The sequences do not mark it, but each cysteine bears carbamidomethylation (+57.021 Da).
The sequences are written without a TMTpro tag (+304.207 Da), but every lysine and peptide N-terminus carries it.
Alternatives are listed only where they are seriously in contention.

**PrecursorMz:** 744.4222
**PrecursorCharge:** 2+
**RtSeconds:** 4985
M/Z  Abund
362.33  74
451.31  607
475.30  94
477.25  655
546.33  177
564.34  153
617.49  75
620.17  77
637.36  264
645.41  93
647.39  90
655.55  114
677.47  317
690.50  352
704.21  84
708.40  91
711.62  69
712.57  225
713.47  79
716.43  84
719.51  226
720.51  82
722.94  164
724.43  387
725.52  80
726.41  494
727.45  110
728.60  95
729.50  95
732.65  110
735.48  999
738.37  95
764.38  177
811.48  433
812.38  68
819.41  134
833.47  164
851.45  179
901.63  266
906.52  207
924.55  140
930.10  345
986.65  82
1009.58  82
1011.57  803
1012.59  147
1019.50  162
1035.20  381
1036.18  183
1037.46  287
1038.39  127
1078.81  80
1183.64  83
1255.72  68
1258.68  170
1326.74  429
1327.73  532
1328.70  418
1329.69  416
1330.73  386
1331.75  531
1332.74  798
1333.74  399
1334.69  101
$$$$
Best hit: GDSLSSWK (99%)
Modifications: only the fixed ones
Molecular formula: C54[13C]14H108N12[15N]4O20
Precursor error: +1.4 ppm
Bond coverage: 7 of 7
From protein: von Willebrand factor (Vwf, F1M957)
Protein positions: 2507-2514
Measured neutral mass: 1486.830 Da
Identified fragments:
735.48: parent-H2O++
1011.57: y6
477.25: b2
451.31: y1
811.48: y4
724.43: y3
677.47: b4
1037.46: b7
637.36: y2
906.52: y5-H2O
851.45: b6
546.33: b3-H2O
764.38: b5
833.47: b6-H2O
1019.50: b7-H2O
564.34: b3
1012.59: y6 13C
924.55: y5
1038.39: b7 13C
725.52: y3 13C
362.33: b1
812.38: y4 13C

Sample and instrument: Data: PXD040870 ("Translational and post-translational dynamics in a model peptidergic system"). The biological material was derived from Rattus norvegicus. Sample details: strain: Sprague Dawley; material: supraoptic nucleus (neuronal cell bodies); group: treatments mixed within TMT plex: control and 48 h water deprivation; fraction: 13. Digestion was done with trypsin. Instrument = Orbitrap Fusion Lumos; fragmentation = CID. Low-resolution MS/MS; allow 0.5 m/z on fragment masses.